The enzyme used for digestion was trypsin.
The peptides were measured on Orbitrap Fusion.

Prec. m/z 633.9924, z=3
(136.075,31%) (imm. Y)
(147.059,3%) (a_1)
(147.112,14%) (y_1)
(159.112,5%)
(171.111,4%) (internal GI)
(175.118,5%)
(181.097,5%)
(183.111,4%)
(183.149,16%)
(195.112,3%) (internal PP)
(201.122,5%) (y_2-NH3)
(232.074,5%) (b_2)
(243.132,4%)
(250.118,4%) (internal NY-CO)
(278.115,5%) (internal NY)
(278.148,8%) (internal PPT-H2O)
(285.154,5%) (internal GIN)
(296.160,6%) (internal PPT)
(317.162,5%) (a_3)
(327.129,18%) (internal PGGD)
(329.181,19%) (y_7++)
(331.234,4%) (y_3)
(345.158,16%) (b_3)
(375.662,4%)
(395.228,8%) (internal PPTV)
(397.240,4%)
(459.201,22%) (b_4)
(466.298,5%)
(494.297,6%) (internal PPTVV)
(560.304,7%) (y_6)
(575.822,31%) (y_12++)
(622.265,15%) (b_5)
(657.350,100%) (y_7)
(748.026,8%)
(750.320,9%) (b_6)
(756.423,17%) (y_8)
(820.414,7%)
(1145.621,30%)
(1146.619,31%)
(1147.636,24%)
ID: C[+71.0371]GINYQPPTVVPGGDLAK
Confidence in the match: moderate
Measured neutral mass: 1898.955 Da